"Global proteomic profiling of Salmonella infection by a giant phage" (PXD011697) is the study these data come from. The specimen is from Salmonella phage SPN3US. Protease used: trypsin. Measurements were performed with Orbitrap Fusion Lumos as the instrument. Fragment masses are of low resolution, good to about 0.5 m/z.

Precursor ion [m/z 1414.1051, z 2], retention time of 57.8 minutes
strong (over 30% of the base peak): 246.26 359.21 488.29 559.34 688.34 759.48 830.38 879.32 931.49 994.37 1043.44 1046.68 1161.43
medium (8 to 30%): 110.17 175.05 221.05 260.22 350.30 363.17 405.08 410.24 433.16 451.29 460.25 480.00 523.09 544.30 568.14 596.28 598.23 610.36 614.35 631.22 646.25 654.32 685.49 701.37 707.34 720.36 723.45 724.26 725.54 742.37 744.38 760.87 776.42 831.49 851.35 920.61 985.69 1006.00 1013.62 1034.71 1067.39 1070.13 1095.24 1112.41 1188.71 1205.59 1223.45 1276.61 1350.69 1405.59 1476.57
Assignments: 175.05 y1, 246.26 y2, 359.21 y3, 488.29 y4, 559.34 y5, 688.34 y6, 759.48 y7, 830.38 y8, 931.49 y9, 1046.68 y10, 1161.43 y11, 1276.61 y12, 1476.57 y14, 1043.44 y19++, 221.05 b2, 451.29 b4, 614.35 b5, 879.32 b7, 994.37 b8, 1223.45 b10, 776.42 b13++, 433.16 b4-H2O, 596.28 b5-H2O, 1205.59 b10-H2O, 851.35 a7, 1067.39 a9, 742.37 b6 or y7-NH3, 110.17 immonium H, 831.49 y8 13C
Plausible peptides:
* YGETYQHDTQQAEDDDTAAEAELAR: 99%
Molecular formula: C116H171N33O50
Calculated mass: 2826.1853 Da
Backbone bonds with an ion: 20 of 24
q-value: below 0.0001